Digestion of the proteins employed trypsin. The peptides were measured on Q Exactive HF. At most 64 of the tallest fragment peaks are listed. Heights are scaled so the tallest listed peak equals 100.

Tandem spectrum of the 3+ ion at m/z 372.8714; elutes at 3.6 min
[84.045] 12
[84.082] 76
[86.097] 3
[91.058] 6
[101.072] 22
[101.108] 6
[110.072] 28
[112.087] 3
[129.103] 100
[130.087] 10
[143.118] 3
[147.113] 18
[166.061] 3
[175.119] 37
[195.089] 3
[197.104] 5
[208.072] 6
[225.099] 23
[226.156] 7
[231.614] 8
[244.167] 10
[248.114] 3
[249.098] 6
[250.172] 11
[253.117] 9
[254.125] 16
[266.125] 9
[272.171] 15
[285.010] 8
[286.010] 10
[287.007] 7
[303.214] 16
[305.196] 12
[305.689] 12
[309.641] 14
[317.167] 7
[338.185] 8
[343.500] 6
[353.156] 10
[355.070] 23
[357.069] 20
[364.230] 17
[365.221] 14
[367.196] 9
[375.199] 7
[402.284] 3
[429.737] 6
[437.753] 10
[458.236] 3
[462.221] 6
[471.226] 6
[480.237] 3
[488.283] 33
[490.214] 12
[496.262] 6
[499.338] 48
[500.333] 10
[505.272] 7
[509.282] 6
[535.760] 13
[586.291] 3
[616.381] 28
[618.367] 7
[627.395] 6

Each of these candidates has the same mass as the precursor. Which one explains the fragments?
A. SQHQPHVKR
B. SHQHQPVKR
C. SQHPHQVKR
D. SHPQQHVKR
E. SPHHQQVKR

B
For the b and y ions, the match counts are 4 for A, 10 for B, 4 for C, 4 for D and 3 for E.

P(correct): 0.99
Peak identities:
175.119,y1
303.214,y2
402.284,y3
499.338,y4
250.172,y4++
627.395,y5
225.099,b2
353.156,b3
490.214,b4
309.641,b5++
305.689,y5-NH3++
197.104,a2
462.221,a4
367.196,precursor-NH3+++
84.045,immonium Q-NH3
84.082,immonium K-NH3
101.072,immonium Q
101.108,immonium K
110.072,immonium H
112.087,immonium R-NH3